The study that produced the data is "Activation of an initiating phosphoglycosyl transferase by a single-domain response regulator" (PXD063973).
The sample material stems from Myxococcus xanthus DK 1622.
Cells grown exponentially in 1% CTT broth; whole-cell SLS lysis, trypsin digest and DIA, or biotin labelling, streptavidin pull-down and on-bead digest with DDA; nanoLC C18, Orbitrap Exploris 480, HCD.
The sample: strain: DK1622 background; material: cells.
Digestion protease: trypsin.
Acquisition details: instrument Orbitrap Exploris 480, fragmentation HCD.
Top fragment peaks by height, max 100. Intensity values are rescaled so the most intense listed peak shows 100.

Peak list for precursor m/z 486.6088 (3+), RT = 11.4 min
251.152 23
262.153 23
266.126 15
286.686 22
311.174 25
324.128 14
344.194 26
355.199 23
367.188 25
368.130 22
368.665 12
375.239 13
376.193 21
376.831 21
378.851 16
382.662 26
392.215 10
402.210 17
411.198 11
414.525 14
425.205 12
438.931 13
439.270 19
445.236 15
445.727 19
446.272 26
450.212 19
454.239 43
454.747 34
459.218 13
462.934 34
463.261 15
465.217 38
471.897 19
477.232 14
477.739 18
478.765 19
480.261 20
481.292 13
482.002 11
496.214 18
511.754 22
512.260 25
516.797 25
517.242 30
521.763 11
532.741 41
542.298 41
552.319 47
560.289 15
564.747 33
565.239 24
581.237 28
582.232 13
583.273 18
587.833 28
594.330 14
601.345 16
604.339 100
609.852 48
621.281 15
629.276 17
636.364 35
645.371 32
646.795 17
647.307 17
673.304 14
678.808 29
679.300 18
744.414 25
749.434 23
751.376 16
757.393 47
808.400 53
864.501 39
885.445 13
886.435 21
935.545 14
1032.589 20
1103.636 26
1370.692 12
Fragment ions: no assignments
Proposed peptide: not identified
Precursor neutral mass: 1456.805 Da